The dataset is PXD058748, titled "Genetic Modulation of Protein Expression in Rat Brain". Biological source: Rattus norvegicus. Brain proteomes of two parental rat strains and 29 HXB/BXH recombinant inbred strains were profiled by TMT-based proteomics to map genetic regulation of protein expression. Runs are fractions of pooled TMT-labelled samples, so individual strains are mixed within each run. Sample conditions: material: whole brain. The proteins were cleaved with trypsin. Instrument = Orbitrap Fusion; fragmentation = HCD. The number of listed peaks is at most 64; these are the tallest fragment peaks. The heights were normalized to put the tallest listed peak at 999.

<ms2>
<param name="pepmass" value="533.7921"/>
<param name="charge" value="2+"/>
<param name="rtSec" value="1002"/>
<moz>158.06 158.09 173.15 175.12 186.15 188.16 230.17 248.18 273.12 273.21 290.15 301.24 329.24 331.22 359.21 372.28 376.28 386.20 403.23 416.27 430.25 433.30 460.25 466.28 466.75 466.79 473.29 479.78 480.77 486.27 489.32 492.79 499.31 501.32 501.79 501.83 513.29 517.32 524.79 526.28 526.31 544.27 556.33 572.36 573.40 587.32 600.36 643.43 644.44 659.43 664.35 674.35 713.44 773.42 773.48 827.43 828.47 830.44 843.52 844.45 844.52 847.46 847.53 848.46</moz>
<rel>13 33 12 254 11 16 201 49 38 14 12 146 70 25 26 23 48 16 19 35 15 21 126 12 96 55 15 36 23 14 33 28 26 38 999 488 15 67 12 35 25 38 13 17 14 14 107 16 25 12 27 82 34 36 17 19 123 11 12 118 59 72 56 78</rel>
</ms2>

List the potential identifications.
[TMT6plex]-VSTM[Oxidation]LDR (prob. 0.99)

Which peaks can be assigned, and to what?
158.09 y1-NH3; 175.12 y1; 230.17 whole tag; 273.12 y2-NH3; 290.15 y2; 301.24 a1; 329.24 b1; 386.20 y3-NH3; 403.23 y3; 416.27 b2; 486.27 y4-CH4SO; 489.32 a3; 499.31 b3-H2O; 501.79 p-CH4SO++; 517.32 b3; 524.79 p-H2O++; 587.32 y5-CH4SO; 600.36 b4-CH4SO; 664.35 b4; 674.35 y6-CH4SO; 713.44 b5-CH4SO; 828.47 b6-CH4SO